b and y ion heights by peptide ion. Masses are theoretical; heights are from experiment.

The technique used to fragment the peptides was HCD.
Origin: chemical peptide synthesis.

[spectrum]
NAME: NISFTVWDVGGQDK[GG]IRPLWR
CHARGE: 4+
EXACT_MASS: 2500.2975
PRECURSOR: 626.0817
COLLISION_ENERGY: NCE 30
#mass	int	Ion
175.119	0.030	y(1)
228.134	0.150	b(2)
315.166	0.030	b(3)
442.586	0.010	y(9)+++
480.600	0.020	y(11)+++
513.623	0.040	y(12)+++
541.833	0.060	y(7)++
563.282	0.010	b(5)
571.335	0.030	y(4)
613.992	0.080	y(14)+++
644.331	0.050	b(16)+++
647.015	0.010	y(15)+++
662.351	0.020	b(6)
663.375	0.050	y(9)++
680.697	0.020	y(16)+++
691.886	0.170	y(10)++
720.397	1.000	y(11)++
769.931	0.450	y(12)++
827.445	0.640	y(13)++
920.484	0.800	y(14)++
963.457	0.030	b(8)
970.018	0.170	y(15)++
1020.542	0.140	y(16)++

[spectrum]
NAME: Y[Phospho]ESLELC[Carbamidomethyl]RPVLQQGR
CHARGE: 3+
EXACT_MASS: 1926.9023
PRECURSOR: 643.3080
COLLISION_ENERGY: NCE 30
#mass	int	Ion
175.119	0.050	y(1)
373.080	0.170	b(2)
460.112	0.060	b(3)
477.286	0.050	y(8)++
557.301	0.130	y(9)++
613.843	0.310	y(10)++
678.364	0.440	y(11)++
734.906	0.290	y(12)++
778.422	1.000	y(13)++
797.463	0.080	y(7)
842.944	0.080	y(14)++

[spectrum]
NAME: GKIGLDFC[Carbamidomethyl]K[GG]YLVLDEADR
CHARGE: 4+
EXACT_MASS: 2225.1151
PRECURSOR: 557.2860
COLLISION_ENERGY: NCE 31
#mass	int	Ion
175.119	0.190	y(1)
181.095	0.010	y(3)++
186.124	0.130	b(2)
290.146	0.080	y(2)
299.208	0.050	b(3)
303.130	0.030	y(5)++
356.229	0.040	b(4)
359.672	0.080	y(6)++
361.183	0.310	y(3)
409.206	0.010	y(7)++
469.313	0.090	b(5)
490.226	0.440	y(4)
541.297	0.020	b(13)+++
567.292	0.050	b(9)++
584.340	0.120	b(6)
605.253	1.000	y(5)
648.824	0.200	b(10)++
668.349	0.040	y(10)++
705.366	0.330	b(11)++
718.337	0.480	y(6)
731.409	0.070	b(7)
748.364	0.020	y(11)++
754.900	0.180	b(12)++
811.442	0.010	b(13)++
817.405	0.070	y(7)
891.439	0.040	b(8)
930.489	0.030	y(8)
1093.552	0.010	y(9)
1133.577	0.030	b(9)
1296.641	0.020	b(10)
1409.725	0.010	b(11)

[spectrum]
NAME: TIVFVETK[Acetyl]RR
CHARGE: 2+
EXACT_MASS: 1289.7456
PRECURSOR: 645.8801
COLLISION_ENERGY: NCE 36
#mass	int	Ion
175.119	0.810	y(1)
215.139	1.000	b(2)
314.207	0.360	b(3)
331.220	0.010	y(2)
366.212	0.020	y(5)++
415.746	0.020	y(6)++
461.276	0.100	b(4)
480.774	0.020	b(8)++
489.280	0.190	y(7)++
501.326	0.020	y(3)
538.814	0.330	y(8)++
560.344	0.020	b(5)
595.356	0.100	y(9)++
602.373	0.110	y(4)
689.387	0.020	b(6)
731.416	0.100	y(5)
830.484	0.100	y(6)
960.540	0.520	b(8)
977.553	0.200	y(7)
1076.621	0.120	y(8)
1116.641	0.080	b(9)

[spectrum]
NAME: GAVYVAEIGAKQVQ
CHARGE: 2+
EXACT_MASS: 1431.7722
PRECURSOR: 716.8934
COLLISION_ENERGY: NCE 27
#mass	int	Ion
129.066	0.030	b(2)
147.076	0.940	y(1)
228.134	0.940	b(3)
246.145	0.380	y(2)
374.203	0.110	y(3)
391.198	0.800	b(4)
472.264	0.020	y(9)++
490.266	0.440	b(5)
502.298	0.300	y(4)
530.295	0.060	b(11)++
561.303	0.200	b(6)
573.336	0.240	y(5)
594.325	0.060	b(12)++
603.330	0.040	y(11)++
630.357	1.000	y(6)
643.859	0.020	b(13)++
690.346	0.280	b(7)
743.441	0.380	y(7)
803.430	0.160	b(8)
860.451	0.060	b(9)
872.484	0.280	y(8)
931.488	0.070	b(10)
943.521	0.680	y(9)
1042.589	0.240	y(10)
1059.583	0.090	b(11)
1187.642	0.240	b(12)
1205.652	0.120	y(11)
1286.710	0.240	b(13)

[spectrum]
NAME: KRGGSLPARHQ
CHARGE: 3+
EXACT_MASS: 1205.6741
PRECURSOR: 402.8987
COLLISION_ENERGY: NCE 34
#mass	int	Ion
147.076	0.170	y(1)
200.127	0.020	b(4)++
243.643	0.070	b(5)++
284.135	0.120	y(2)
285.203	0.040	b(2)
300.185	0.040	b(6)++
304.667	0.370	y(5)++
399.246	0.050	b(4)
486.278	0.190	b(5)
511.274	0.390	y(4)
530.810	0.040	b(10)++
599.362	0.200	b(6)
608.326	1.000	y(5)
767.452	0.020	b(8)
923.553	0.030	b(9)

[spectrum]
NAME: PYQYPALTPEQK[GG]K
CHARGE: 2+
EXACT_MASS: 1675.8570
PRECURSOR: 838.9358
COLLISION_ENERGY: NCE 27
#mass	int	Ion
147.113	0.040	y(1)
261.123	0.140	b(2)
389.182	0.670	b(3)
552.245	0.320	b(4)
563.317	0.090	y(9)++
644.848	0.040	y(10)++
720.335	0.040	b(6)
743.405	0.330	y(5)
844.452	0.180	y(6)
934.467	0.060	b(8)
957.536	0.060	y(7)
1028.573	0.070	y(8)
1125.626	1.000	y(9)
1288.690	0.190	y(10)
1416.748	0.070	y(11)

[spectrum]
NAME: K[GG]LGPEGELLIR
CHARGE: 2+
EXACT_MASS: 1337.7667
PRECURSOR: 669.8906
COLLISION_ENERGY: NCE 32
#mass	int	Ion
175.119	0.050	y(1)
288.203	0.020	y(2)
356.229	0.140	b(2)
401.287	0.020	y(3)
413.251	0.090	b(3)
463.769	0.020	y(8)++
492.280	0.010	y(9)++
514.371	0.040	y(4)
639.346	0.020	b(5)
643.414	0.010	y(5)
696.367	0.010	b(6)
700.435	0.090	y(6)
829.478	0.020	y(7)
926.531	0.220	y(8)
983.552	1.000	y(9)
1096.636	0.170	y(10)

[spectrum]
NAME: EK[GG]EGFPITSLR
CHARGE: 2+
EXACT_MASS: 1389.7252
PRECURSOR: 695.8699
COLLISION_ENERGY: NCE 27
#mass	int	Ion
175.119	0.040	y(1)
288.203	0.020	y(2)
372.188	0.130	b(2)
375.235	0.090	y(3)
476.283	0.150	y(4)
501.230	0.110	b(3)
589.367	0.030	y(5)
631.349	0.050	y(10)++
686.420	1.000	y(6)
705.320	0.070	b(5)
833.488	0.110	y(7)
890.509	0.400	y(8)
915.457	0.010	b(7)
1016.505	0.010	b(8)
1019.552	0.510	y(9)

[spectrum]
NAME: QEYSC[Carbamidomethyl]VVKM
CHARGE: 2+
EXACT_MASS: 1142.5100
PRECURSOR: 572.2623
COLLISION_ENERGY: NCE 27
#mass	int	Ion
150.058	0.210	y(1)
258.108	0.240	b(2)
278.153	1.000	y(2)
318.664	0.010	y(5)++
362.180	0.050	y(6)++
377.222	0.290	y(3)
421.172	0.070	b(3)
443.712	0.180	y(7)++
476.290	0.170	y(4)
497.737	0.130	b(8)++
508.204	0.040	b(4)
636.321	0.290	y(5)
668.234	0.020	b(5)
723.353	0.560	y(6)
767.303	0.060	b(6)
866.371	0.070	b(7)
886.416	0.550	y(7)
994.466	0.020	b(8)
1015.459	0.090	y(8)

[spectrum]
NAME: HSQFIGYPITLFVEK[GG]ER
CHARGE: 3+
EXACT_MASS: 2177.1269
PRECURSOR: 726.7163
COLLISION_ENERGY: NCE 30
#mass	int	Ion
175.119	0.080	y(1)
225.098	0.050	b(2)
304.162	0.070	y(2)
307.158	0.020	b(5)++
335.669	0.060	b(6)++
353.157	0.030	b(3)
387.709	0.030	y(5)++
417.201	0.160	b(7)++
461.243	0.070	y(6)++
465.727	0.190	b(8)++
500.225	0.080	b(4)
517.785	0.020	y(7)++
522.269	0.040	b(9)++
546.299	0.190	y(3)
568.309	0.030	y(8)++
572.793	0.130	b(10)++
613.309	0.140	b(5)
629.335	0.010	b(11)++
670.331	0.430	b(6)
673.377	0.100	y(10)++
675.342	0.490	y(4)
752.403	0.010	b(13)++
774.410	0.590	y(5)
833.394	1.000	b(7)
921.479	0.750	y(6)
930.447	0.010	b(8)
1034.563	0.260	y(7)
1043.531	0.110	b(9)
1135.611	0.430	y(8)
1144.579	0.080	b(10)
1248.695	0.050	y(9)
1257.663	0.050	b(11)
1345.747	0.070	y(10)

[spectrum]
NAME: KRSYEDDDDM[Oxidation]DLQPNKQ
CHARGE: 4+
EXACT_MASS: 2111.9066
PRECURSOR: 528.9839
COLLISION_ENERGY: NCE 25
#mass	int	Ion
147.076	0.060	y(1)
243.637	0.150	y(4)++
275.171	0.030	y(2)
307.666	0.010	y(5)++
389.214	0.020	y(3)
424.500	0.060	b(10)+++
462.842	0.180	b(11)+++
486.267	0.700	y(4)
500.537	0.040	b(12)+++
505.215	0.020	b(8)++
543.223	0.020	b(13)+++
562.728	0.080	b(9)++
614.326	0.080	y(5)
636.246	0.080	b(10)++
693.759	1.000	b(11)++
750.301	0.240	b(12)++
814.331	0.070	b(13)++

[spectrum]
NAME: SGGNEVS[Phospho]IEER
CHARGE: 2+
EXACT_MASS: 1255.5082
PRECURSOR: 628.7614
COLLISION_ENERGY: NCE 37
#mass	int	Ion
145.061	0.770	b(2)
175.119	1.000	y(1)
202.082	0.400	b(3)
304.162	1.000	y(2)
316.125	0.250	b(4)
433.204	1.000	y(3)
445.168	0.270	b(5)
546.288	0.530	y(4)
713.287	0.270	y(5)